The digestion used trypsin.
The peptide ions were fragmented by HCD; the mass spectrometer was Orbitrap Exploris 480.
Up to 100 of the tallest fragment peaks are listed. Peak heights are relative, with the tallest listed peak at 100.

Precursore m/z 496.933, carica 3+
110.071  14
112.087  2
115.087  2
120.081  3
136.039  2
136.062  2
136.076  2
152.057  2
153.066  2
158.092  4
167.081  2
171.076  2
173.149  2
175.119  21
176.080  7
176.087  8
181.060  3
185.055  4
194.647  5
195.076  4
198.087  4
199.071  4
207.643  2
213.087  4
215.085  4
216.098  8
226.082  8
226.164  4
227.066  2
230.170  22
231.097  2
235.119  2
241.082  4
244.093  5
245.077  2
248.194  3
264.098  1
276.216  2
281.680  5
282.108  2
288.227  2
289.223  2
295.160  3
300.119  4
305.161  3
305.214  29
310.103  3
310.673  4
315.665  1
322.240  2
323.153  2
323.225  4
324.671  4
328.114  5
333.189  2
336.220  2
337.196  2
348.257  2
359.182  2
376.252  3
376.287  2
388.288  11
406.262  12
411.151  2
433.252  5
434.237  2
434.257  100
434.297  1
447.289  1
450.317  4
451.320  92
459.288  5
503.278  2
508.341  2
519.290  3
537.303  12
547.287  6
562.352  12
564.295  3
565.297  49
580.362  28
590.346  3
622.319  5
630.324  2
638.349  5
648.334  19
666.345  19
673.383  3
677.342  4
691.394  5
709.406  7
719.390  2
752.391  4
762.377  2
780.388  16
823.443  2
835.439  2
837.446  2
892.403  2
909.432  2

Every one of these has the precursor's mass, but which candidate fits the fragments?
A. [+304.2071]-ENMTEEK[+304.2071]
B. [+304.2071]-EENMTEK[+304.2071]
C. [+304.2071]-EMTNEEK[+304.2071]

[+304.2071]-EMTNEEK[+304.2071], option C. b and y ions matched in the spectrum: 7 for A, 6 for B and 10 for C.

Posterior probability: 0.99
Fragment annotation:
| m/z | ion |
|---|---|
| 451.320 | y1 |
| 226.164 | y1^2 |
| 580.362 | y2 |
| 709.406 | y3 |
| 823.443 | y4 |
| 434.257 | b1 |
| 565.297 | b2 |
| 666.345 | b3 |
| 780.388 | b4 |
| 909.432 | b5 |
| 434.297 | y1-NH3 |
| 562.352 | y2-H2O |
| 281.680 | y2-H2O^2 |
| 691.394 | y3-H2O |
| 547.287 | b2-H2O |
| 648.334 | b3-H2O |
| 762.377 | b4-H2O |
| 892.403 | b5-NH3 |
| 406.262 | a1 |
| 537.303 | a2 |
| 638.349 | a3 |
| 752.391 | a4 |
| 198.087 | int(TN-H2O) |
| 216.098 | int(TN) |
| 226.082 | int(NE-H2O) |
| 244.093 | int(NE) |
| 305.214 | tag ion |